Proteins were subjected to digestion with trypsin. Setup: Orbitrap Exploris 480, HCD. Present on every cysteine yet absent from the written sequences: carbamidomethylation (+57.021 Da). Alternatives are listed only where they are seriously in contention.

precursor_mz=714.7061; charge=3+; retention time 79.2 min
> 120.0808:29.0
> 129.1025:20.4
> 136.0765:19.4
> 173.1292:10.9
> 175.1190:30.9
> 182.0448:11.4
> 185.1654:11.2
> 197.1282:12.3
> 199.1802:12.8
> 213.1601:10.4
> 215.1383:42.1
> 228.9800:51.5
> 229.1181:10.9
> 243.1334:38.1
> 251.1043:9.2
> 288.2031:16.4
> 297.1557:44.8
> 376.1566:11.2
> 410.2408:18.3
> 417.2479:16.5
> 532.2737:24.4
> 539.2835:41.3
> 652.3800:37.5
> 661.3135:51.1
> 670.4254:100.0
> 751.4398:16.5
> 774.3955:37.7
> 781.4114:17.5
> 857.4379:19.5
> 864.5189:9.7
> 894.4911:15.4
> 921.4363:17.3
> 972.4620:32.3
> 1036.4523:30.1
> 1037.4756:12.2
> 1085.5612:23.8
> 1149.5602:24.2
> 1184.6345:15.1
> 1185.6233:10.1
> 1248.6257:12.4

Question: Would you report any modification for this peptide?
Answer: Yes, the peptide has oxidation on M12.

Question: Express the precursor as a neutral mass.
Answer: The m/z less the proton mass (1.00728), all multiplied by 3, is 2141.096 Da.

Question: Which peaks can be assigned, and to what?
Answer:
- 175.12: y1 +R
- 288.20: y2 +L
- 417.25: y3 +E
- 532.27: y4 +D
- 661.31: y5 +E
- 774.40: y6 +L
- 921.44: y7 +M[Oxidation]
- 1036.45: y8 +D
- 1149.56: y9 +L
- 1248.63: y10 +V
- 243.13: b2 +IE
- 539.28: b5 +PAQ
- 781.41: b7 +LE
- 894.49: b8 +I
- 972.46: y8-CH4SO
- 857.44: y14-H2O(2+)
- 215.14: a2
- 185.17: internal IV-CO
- 213.16: internal IV
- 229.12: internal LD
- 297.16: internal PAQ
- 376.16: internal LDM[Oxidation]
- 410.24: internal PAQL

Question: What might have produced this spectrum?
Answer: IEPAQLEIVLDM[Oxidation]LEDELR (99%)

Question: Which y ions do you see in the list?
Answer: y1, y2, y3, y4, y5, y6, y7, y8, y9 and y10.

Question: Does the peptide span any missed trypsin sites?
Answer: It has none.

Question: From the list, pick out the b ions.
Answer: b2, b5, b7 and b8.

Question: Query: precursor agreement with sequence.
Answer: Calc. m/z 714.7048, error +1.8 ppm.